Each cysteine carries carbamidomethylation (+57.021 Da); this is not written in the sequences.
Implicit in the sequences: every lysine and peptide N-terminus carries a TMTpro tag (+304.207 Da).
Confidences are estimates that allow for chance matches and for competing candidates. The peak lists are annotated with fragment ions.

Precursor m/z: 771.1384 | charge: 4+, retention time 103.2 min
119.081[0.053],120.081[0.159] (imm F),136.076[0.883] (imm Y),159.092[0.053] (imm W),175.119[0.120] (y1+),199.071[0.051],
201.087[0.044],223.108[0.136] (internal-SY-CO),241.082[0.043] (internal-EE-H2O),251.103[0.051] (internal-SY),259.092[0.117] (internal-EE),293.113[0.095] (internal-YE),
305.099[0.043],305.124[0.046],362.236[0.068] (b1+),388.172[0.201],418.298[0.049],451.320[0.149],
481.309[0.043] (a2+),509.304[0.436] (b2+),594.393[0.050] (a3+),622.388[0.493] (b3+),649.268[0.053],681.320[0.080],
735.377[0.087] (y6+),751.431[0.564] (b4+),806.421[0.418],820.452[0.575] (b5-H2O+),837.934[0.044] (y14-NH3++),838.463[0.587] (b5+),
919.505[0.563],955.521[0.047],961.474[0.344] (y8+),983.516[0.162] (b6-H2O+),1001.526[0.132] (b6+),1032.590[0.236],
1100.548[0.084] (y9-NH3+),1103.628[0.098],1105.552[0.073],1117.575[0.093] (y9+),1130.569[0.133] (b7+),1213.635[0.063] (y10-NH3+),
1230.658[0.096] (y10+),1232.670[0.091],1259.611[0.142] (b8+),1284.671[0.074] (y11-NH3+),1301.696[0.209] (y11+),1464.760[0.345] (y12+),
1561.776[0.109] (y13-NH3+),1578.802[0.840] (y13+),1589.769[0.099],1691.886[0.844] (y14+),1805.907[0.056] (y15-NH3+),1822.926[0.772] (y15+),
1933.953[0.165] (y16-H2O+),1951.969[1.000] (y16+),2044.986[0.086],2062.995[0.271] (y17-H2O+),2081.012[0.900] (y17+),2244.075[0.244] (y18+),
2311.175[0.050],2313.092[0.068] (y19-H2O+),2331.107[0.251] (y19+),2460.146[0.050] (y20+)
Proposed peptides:
* GFLESYEEMLNYALRPETWATTR 0.99
Molecular formula: C133[13C]7H210N32[15N]2O42S
Share of listed intensity explained: 83%
Bond coverage: 17 of 22
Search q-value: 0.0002
Protein: Mitoguardin 2 (Miga2, A6JTY1)
Location: 394-416
Protein's organism: Rattus norvegicus
Measured neutral mass: 3080.524 Da

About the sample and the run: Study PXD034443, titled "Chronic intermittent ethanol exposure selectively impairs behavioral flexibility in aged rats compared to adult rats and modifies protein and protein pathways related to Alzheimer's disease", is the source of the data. The sample comes from Rattus norvegicus. The sample: material: hippocampus; time: young adult (8 weeks old at start); tmt mix: ethanol gavage and water gavage rats; fraction: 14. The peptides result from digestion with trypsin. Note that the instrument was Q Exactive HF.